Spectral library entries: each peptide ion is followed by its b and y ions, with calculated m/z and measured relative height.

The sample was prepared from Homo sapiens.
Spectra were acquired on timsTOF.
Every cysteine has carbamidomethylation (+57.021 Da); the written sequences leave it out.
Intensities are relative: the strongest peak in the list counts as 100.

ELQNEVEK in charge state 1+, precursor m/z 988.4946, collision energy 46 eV
371.193 84 b3
375.224 75 y3
485.235 100 b4
504.266 96 y4
614.278 48 b5
842.389 51 b7

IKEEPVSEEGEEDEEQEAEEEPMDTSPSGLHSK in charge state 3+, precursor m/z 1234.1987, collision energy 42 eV
242.186 71 b2
913.474 100 y9
1041.510 64 b9
1256.594 86 y12
1514.679 20 y14

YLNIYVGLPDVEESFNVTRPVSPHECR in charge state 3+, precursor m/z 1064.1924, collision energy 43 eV
391.198 96 b3
504.282 63 b4
667.345 67 b5
669.341 80 y11++
823.435 100 b7
1128.029 60 y19++
1203.621 40 b21++
1213.082 61 y21++
1262.616 99 y22++
1344.148 67 y23++

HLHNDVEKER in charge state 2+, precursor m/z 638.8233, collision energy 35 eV
561.299 61 y4
660.367 14 y5
889.437 86 y7
1026.496 100 y8
1139.580 91 y9

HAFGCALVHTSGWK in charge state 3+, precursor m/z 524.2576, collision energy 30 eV
209.103 37 b2
356.172 41 b3
358.180 46 y6++
390.214 69 y3
413.193 17 b4
477.246 100 y4
497.240 33 b9++
547.764 45 b10++
573.224 48 b5
578.293 31 y5
619.790 24 b12++
644.261 70 b6
681.835 39 y12++
715.352 88 y6
717.353 23 y13++
757.345 74 b7
814.421 62 y7
856.413 46 b8
927.505 36 y8
998.542 9 y9
1215.594 22 y11

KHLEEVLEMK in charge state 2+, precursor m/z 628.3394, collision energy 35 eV
278.153 59 y2
407.196 100 y3
508.288 99 b4
637.330 47 b5
736.399 70 b6
978.525 77 b8
990.518 73 y8
1127.577 63 y9

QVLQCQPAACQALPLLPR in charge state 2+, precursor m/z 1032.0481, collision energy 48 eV
272.172 83 y2
595.393 100 y5
629.308 71 b5
757.366 69 b6
779.514 62 y7
854.419 54 b7
996.493 57 b9
1067.603 34 y9
1306.730 32 y12
1434.789 39 y13

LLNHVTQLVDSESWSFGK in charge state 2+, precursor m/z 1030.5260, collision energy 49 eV
351.203 27 y3
438.235 100 y4
478.277 27 b4
577.346 73 b5
624.314 9 y5
711.346 79 y6
806.452 45 b7
919.536 28 b8
927.421 26 y8
1042.448 66 y9
1133.631 31 b10
1141.516 16 y10
1254.600 16 y11
1349.706 26 b12

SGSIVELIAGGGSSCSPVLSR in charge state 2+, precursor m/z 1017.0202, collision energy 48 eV
345.177 59 b4
444.245 92 b5
571.356 100 y5
573.288 44 b6
686.372 66 b7
799.456 76 b8
870.493 43 b9
984.536 95 b11
992.483 84 y9
1106.526 42 y11
1163.547 98 y12
1234.584 25 y13
1347.669 55 y14

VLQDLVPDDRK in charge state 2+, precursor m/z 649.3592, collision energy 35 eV
303.214 11 y2
418.241 23 y3
456.245 28 b4
569.329 100 b5
630.321 74 y5
668.398 31 b6
729.389 23 y6
842.473 41 y7
957.500 41 y8
1198.643 22 y10

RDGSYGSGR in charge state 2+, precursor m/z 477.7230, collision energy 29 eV
416.189 69 b4
539.257 100 y5
636.274 67 b6
683.311 48 y7
723.306 43 b7
780.327 18 b8
798.338 68 y8

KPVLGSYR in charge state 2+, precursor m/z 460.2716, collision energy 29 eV
438.307 44 b4
482.236 54 y4
595.320 100 y5
694.388 53 y6
745.424 20 b7
791.441 87 y7

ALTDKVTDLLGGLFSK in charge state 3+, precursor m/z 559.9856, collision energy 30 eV
381.213 19 y3
494.297 17 y4
551.319 14 y5
564.319 34 b11++
608.340 100 y6
628.366 17 b6
721.424 4 y7
844.441 14 b8
957.525 26 b9
1050.583 25 y10
1184.652 18 b12

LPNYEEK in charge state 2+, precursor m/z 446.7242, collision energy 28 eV
405.198 23 y3
568.261 100 y4
617.293 62 b5
682.304 78 y5
779.357 65 y6